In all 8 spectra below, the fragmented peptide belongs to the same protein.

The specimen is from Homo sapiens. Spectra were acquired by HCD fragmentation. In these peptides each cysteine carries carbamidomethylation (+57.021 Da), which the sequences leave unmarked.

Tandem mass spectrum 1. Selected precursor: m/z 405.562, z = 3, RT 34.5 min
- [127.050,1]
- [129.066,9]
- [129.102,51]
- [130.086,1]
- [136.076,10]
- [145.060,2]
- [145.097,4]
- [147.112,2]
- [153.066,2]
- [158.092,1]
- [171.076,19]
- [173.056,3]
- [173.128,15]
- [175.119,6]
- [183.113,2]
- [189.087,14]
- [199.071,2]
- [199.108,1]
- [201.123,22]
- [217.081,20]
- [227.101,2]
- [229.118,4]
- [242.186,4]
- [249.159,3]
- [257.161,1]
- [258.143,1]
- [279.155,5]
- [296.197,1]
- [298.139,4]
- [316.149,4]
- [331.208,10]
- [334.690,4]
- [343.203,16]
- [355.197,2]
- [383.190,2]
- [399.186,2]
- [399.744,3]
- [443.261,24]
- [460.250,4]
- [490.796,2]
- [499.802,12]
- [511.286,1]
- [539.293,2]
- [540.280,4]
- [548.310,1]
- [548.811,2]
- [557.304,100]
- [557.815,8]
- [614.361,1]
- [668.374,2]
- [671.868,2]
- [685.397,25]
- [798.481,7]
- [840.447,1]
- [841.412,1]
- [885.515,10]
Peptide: TDISIKPEGVR, 99%
Annotated peaks:
158.092: y1-NH3
173.128: internal IS-CO
175.119: y1
183.113: internal IS-H2O
189.087: a2
199.071: b2-H2O
199.108: internal PE-CO
201.123: internal IS
217.081: b2
227.101: internal PE
229.118: internal DI
242.186: internal IK
257.161: y2-NH3
279.155: y5++
298.139: internal DIS-H2O
316.149: internal DIS
331.208: y3
334.690: y6-NH3++
343.203: y6++
355.197: internal KPE
383.190: internal PEGV
399.186: b4-H2O
399.744: y7++
443.261: y8++
460.250: y4
490.796: y9-H2O++
499.802: y9++
539.293: y5-H2O
540.280: y5-NH3
548.310: y10-H2O++
557.304: y5
668.374: y6-NH3
685.397: y6
798.481: y7
885.515: y8

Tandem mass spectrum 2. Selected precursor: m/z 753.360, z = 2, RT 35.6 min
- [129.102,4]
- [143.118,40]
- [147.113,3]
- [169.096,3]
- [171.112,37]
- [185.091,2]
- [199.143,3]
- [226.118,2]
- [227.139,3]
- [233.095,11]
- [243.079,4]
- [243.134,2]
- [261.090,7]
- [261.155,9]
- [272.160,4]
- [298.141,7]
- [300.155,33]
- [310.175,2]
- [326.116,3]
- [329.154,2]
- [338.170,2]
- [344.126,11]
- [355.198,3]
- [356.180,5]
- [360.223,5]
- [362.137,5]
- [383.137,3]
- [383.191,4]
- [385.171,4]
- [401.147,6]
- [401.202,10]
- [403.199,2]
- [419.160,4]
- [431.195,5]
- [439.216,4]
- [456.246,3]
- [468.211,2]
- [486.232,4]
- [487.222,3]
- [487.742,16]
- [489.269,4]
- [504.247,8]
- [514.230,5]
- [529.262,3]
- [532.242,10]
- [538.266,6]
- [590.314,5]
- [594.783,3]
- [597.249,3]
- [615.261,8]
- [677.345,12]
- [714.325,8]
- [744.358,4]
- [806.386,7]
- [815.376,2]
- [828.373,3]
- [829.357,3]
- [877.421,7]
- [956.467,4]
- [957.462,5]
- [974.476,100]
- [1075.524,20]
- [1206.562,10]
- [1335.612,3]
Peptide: GIEMTPAESTEVNK, 99%
Annotated peaks:
129.102: y1-H2O
143.118: a2
147.113: y1
169.096: internal PA
171.112: b2
233.095: internal MT
243.079: internal EM-H2O
243.134: internal IE
261.090: internal EM
261.155: y2
272.160: a3
298.141: internal PAE
300.155: b3
344.126: internal EMT-H2O
360.223: y3
362.137: internal EMT
385.171: internal PAES
403.199: a4
431.195: b4
439.216: y8++
487.742: y9++
489.269: y4
504.247: a5
514.230: b5-H2O
529.262: y10-H2O++
532.242: b5
538.266: y10++
590.314: y5
594.783: y11-H2O++
615.261: internal PAESTE
677.345: y6
744.358: parent-H2O++
806.386: y7
877.421: y8
956.467: y9-H2O
974.476: y9
1075.524: y10
1206.562: y11
1335.612: y12

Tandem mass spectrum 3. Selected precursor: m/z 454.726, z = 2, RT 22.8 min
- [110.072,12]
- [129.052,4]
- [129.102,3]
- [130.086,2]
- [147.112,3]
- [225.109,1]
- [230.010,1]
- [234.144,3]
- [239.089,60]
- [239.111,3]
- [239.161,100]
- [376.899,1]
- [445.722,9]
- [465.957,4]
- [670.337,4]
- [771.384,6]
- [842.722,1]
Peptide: HTFSTTSK, 99%
Annotated peaks:
110.072: imm. H
129.102: y1-H2O
130.086: y1-NH3
147.112: y1
234.144: y2
239.111: b2
445.722: parent-H2O++
670.337: y6
771.384: y7

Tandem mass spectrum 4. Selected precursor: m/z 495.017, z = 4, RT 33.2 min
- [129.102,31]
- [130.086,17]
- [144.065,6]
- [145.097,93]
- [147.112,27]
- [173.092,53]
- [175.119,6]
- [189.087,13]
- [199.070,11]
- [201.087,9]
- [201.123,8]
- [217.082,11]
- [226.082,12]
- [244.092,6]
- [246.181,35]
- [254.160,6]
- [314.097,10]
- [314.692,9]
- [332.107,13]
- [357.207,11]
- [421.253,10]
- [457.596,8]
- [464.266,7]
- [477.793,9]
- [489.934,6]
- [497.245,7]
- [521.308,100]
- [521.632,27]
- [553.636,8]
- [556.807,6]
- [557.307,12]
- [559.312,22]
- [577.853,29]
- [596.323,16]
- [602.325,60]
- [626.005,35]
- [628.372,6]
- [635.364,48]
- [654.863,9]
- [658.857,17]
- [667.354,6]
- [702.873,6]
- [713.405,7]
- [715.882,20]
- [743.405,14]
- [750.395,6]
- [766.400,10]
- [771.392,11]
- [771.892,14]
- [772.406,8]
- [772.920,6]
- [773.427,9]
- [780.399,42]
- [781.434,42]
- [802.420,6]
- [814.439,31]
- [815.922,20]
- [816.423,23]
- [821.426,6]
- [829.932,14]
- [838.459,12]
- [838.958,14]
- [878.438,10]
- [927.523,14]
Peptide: TAENPRPVGQLADRPEVK, 99%
Annotated peaks:
129.102: y1-H2O
130.086: y1-NH3
145.097: a2
147.112: y1
173.092: b2
201.087: internal AE
226.082: internal EN-H2O
244.092: internal EN
246.181: y2
254.160: internal PR
314.692: y5++
464.266: y8++
497.245: internal ENPR
556.807: y10++
559.312: y15+++
602.325: y16+++
626.005: y17+++
628.372: y5
635.364: internal PRPVGQ
654.863: y12++
743.405: y6
814.439: y7
838.459: y15++
838.958: y15++ isotope
927.523: y8

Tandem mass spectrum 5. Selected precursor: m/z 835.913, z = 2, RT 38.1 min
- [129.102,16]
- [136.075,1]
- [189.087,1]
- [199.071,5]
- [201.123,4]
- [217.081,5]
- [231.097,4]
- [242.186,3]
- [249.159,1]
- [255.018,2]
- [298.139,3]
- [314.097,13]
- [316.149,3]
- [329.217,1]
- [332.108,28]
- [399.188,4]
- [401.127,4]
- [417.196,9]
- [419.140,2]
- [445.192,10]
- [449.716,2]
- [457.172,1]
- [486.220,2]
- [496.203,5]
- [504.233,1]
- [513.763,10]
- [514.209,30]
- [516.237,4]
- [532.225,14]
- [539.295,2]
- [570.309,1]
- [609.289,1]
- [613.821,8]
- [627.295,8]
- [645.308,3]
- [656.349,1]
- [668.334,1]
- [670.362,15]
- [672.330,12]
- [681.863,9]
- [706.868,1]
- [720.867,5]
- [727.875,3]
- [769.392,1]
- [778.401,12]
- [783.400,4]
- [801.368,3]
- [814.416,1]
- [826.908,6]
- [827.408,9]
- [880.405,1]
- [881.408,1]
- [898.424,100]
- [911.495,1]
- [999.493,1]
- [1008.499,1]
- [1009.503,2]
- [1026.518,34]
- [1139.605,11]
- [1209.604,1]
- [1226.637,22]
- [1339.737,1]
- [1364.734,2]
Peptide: DTDISIKPEGVREPD, 99%
Annotated peaks:
189.087: a2
199.071: b2-H2O
201.123: internal IS
217.081: b2
231.097: y2
242.186: internal IK
298.139: internal DIS-H2O
314.097: b3-H2O
316.149: internal DIS
329.217: internal SIK
332.108: b3
417.196: a4
445.192: b4
449.716: y8++
513.763: y9++
514.209: b5-H2O
516.237: y4
532.225: b5
539.295: internal PEGVR
570.309: y10++
613.821: y11++
627.295: b6-H2O
645.308: b6
656.349: b12++
668.334: internal PEGVRE
670.362: y12++
672.330: y6
720.867: b13++
727.875: y13++
769.392: b14++
778.401: y14++
801.368: y7
826.908: parent-H2O++
827.408: parent-NH3++
880.405: y8-H2O
898.424: y8
999.493: b9
1008.499: y9-H2O
1009.503: y9-NH3
1026.518: y9
1139.605: y10
1209.604: y11-NH3
1226.637: y11

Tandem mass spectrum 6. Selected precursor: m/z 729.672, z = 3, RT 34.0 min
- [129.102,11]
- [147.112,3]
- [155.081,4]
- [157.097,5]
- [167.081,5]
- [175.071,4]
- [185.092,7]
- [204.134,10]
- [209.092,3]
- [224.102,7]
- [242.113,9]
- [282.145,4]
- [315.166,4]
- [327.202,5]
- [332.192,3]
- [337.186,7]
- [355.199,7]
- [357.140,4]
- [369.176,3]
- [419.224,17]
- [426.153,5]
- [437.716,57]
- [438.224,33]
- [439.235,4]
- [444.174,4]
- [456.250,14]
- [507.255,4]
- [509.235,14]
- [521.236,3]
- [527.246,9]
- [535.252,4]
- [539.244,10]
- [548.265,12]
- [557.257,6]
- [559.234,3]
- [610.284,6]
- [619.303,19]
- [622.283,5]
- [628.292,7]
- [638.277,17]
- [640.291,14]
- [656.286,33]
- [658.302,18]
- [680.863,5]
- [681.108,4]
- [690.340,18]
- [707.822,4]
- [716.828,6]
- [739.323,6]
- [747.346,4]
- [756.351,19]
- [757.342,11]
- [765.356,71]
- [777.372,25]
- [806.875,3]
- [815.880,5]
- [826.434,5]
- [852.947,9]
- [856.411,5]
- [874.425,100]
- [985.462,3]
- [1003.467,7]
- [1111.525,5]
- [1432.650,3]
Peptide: DSPGSITPPSSGTEPSAAESQGK, 99%
Annotated peaks:
129.102: y1-H2O
147.112: y1
155.081: internal PG
157.097: internal SP-CO
167.081: internal SP-H2O
175.071: a2
185.092: internal SP
204.134: y2
224.102: internal SPG-H2O
242.113: internal SPG
282.145: internal PPS
315.166: y3-NH3
332.192: y3
355.199: internal PGSI
357.140: b4
369.176: internal PPSS
419.224: y4
437.716: y9++
444.174: b5
527.246: internal PPSSGT
539.244: b6-H2O
548.265: y5
557.257: b6
559.234: internal PSSGTE
619.303: y6
640.291: b7-H2O
658.302: b7
690.340: y7
707.822: y15-H2O++
716.828: y15++
756.351: y16-H2O++
765.356: y16++
777.372: y8
806.875: y17-H2O++
815.880: y17++
856.411: y9-H2O
874.425: y9
985.462: y10-H2O
1003.467: y10
1432.650: y15

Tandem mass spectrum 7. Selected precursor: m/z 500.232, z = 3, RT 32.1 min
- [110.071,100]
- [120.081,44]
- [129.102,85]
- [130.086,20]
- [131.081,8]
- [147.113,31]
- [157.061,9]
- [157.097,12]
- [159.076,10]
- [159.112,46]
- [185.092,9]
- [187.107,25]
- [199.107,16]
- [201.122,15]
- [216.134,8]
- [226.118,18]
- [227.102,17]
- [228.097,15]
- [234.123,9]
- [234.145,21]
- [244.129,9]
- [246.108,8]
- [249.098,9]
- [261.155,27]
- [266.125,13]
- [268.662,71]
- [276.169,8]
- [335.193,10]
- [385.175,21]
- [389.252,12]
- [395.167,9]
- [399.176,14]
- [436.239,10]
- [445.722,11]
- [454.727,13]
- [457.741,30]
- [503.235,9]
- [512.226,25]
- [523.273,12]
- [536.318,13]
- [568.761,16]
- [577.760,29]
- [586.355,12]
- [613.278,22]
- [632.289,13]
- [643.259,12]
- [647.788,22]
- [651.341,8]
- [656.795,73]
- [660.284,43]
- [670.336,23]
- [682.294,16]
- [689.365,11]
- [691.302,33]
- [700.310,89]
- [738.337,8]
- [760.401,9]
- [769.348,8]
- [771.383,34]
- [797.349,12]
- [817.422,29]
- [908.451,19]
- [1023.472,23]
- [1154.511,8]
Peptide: VSSAMDHTFSTTSK, 99%
Annotated peaks:
110.071: imm. H
120.081: imm. F
129.102: y1-H2O
130.086: y1-NH3
131.081: internal SA-CO
147.113: y1
159.076: internal SA
159.112: a2
187.107: b2
216.134: y2-H2O
228.097: internal SSA-H2O
234.145: y2
246.108: internal SSA
335.193: y3
436.239: y4
445.722: y8-H2O++
454.727: y8++
503.235: y9-H2O++
523.273: y5
577.760: y10++
613.278: y11++
647.788: y12-H2O++
656.795: y12++
670.336: y6
691.302: y13-H2O++
700.310: y13++
771.383: y7
908.451: y8
1023.472: y9
1154.511: y10

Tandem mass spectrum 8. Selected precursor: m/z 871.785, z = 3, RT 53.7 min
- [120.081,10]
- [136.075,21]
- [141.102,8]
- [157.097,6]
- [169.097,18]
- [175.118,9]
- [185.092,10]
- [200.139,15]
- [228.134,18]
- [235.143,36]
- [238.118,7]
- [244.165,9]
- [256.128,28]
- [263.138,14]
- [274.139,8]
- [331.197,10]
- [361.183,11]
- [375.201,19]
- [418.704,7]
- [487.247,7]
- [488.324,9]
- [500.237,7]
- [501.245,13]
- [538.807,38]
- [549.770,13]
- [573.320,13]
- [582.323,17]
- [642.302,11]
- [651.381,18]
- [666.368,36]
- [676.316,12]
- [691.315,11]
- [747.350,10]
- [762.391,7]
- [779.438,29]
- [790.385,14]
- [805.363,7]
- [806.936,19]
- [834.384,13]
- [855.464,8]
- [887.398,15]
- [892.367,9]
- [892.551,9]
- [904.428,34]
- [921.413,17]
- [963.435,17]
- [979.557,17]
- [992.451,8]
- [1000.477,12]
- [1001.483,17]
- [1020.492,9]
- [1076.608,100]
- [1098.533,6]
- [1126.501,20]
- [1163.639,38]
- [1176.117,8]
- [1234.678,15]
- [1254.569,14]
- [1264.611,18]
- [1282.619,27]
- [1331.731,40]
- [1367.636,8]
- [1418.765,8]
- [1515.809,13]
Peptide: YVSFGHVGGPPPSPASPSIQYSILR, 99%
Annotated peaks:
120.081: imm. F
136.075: imm. Y
141.102: internal PA-CO
157.097: internal VG
169.097: internal PA
175.118: y1
185.092: internal PS
235.143: a2
238.118: internal SPA-H2O
256.128: internal SPA
263.138: b2
501.245: b10++
538.807: y9++
549.770: b11++
573.320: y10-H2O++
582.323: y10++
651.381: y5
666.368: y12++
691.315: b6
762.391: a7
779.438: y6
790.385: b7
806.936: y15++
855.464: y16++
904.428: b9
979.557: y8
1001.483: b10
1076.608: y9
1098.533: b11
1163.639: y10
1176.117: y23++
1234.678: y11
1264.611: b13-H2O
1282.619: b13
1331.731: y12
1418.765: y13
1515.809: y14

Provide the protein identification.
Reticulon-1 (RTN1, Q16799).

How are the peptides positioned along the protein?
VSSAMDHTFSTTSK (85-98), HTFSTTSK (91-98), GIEMTPAESTEVNK (167-180), DTDISIKPEGVREPD (226-240), TDISIKPEGVR (227-237), DSPGSITPPSSGTEPSAAESQGK (326-348), TAENPRPVGQLADRPEVK (370-387), YVSFGHVGGPPPSPASPSIQYSILR (431-455).

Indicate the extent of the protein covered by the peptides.
109 of 776 amino acid residues (14%).